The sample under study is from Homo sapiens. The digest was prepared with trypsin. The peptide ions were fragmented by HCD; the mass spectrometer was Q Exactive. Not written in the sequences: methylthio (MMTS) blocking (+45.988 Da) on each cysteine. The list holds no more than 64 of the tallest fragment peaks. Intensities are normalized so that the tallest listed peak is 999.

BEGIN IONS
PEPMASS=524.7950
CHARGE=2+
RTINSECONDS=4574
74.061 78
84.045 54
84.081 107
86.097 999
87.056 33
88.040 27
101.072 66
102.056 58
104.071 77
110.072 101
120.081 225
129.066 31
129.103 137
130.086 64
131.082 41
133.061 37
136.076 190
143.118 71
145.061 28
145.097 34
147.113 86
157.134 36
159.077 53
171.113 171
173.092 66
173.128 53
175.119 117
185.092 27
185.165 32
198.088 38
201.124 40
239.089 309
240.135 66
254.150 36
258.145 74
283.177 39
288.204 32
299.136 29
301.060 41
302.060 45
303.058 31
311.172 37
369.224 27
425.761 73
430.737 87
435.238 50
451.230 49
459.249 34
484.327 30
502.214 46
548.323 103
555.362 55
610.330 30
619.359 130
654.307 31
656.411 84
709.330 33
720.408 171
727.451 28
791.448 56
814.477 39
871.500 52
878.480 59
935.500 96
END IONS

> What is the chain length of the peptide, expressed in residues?
Length: 10 residues.

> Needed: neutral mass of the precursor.
Computed: 1047.575 Da. Method: (m/z − 1.00728) × 2.

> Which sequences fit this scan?
LGSATALM(ox)IR (0.99)

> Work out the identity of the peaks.
immonium T 74.061 | immonium L/I 86.097 | int. SA-CO 131.082 | a2 143.118 | int. GS 145.061 | int. AT-CO 145.097 | int. SA 159.077 | b2 171.113 | int. AT 173.092 | y1 175.119 | b3-H2O 240.135 | b3 258.145 | y2 288.204 | b4-H2O 311.172 | y8-H2O++ 430.737 | y3 435.238 | y9-H2O++ 459.249 | y4-CH4SO 484.327 | y4 548.323 | y5-CH4SO 555.362 | y5 619.359 | y6-CH4SO 656.411 | y6 720.408 | y7-CH4SO 727.451 | y7 791.448 | y8-CH4SO 814.477 | y9-CH4SO 871.500 | y8 878.480 | y9 935.500

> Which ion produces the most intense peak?
m/z: 86.097 | Ion: immonium L/I | Description: the immonium ion of leucine or isoleucine